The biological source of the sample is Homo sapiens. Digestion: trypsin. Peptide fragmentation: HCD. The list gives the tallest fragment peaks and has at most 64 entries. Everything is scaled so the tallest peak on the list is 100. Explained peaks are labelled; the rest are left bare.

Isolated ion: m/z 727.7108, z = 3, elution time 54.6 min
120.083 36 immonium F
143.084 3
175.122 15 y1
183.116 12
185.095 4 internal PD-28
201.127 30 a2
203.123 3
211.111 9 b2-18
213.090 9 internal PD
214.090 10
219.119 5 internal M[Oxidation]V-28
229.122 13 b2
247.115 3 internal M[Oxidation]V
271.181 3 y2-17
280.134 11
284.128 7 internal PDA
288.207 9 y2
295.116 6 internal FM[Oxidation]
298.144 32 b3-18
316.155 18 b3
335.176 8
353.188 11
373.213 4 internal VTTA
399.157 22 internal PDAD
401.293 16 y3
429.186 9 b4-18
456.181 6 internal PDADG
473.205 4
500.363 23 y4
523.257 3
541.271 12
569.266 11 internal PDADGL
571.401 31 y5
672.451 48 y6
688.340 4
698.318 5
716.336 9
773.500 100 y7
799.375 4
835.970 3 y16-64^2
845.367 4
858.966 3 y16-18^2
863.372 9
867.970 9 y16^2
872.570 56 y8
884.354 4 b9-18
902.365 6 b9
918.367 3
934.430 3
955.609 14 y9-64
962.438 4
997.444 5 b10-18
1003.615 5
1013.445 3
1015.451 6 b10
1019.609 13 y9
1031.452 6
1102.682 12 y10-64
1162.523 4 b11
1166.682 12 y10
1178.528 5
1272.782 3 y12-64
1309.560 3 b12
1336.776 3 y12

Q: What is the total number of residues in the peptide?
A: Residues: 20.

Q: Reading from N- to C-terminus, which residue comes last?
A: Arginine (R).

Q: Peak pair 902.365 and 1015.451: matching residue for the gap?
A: That is a gap of 113.086, so it matches leucine or isoleucine (L/I) (residue mass 113.084).

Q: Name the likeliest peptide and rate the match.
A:
1. EVSMPDADGLFM[Oxidation]VTTAVIIR: 0.90

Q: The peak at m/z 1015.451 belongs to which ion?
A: At m/z 1015.451: b10, corresponding to the first 10 residues (EVSMPDADGL), charge 1+.

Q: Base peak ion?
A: At m/z 773.500 the ion is y7, which denotes the last 7 residues (TTAVIIR), charge 1+.